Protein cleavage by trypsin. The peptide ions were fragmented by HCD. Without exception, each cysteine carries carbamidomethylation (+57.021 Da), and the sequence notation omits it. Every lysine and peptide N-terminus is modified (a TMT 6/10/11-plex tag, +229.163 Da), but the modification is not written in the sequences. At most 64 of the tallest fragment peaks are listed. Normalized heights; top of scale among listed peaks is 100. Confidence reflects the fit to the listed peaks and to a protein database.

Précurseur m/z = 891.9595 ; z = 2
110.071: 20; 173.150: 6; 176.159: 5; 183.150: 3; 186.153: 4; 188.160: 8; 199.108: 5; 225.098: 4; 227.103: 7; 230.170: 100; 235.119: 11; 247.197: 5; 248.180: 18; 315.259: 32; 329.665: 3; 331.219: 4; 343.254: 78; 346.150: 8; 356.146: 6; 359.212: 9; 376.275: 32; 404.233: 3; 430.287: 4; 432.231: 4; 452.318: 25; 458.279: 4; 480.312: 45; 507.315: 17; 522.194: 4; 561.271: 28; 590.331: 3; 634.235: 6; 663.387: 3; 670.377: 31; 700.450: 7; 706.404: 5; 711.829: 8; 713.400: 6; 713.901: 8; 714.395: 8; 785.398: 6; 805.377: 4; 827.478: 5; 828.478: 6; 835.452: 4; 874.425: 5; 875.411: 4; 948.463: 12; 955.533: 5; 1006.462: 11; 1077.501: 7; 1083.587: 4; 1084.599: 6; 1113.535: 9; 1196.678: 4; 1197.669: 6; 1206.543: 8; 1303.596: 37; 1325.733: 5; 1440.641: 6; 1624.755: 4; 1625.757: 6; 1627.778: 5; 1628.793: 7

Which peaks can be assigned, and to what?
376.275 is y1 +K, 507.315 is y2 +M, 670.377 is y3 +Y, 785.398 is y4 +D, 948.463 is y5 +Y, 1077.501 is y6 +E, 1206.543 is y7 +E, 1303.596 is y8 +P, 1440.641 is y9 +H, 343.254 is b1 +L, 480.312 is b2 +H, 706.404 is b4 +PE, 835.452 is b5 +E, 1113.535 is b7 +YD, 711.829 is y9-H2O²⁺, 315.259 is a1, 452.318 is a2, 199.108 is internal-PE-CO, 227.103 is internal-PE, 235.119 is internal-HP, 356.146 is internal-PEE, 634.235 is internal-PEEYD, 110.071 is H immonium, 230.170 is cleaved tag

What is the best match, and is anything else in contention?
LHPEEYDYMK
Confidence: confident, 99%

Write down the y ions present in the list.
y1, y2, y3, y4, y5, y6, y7, y8 and y9.

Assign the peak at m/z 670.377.
m/z 670.377 corresponds to y3, i.e. the last 3 residues (YMK), charge 1+.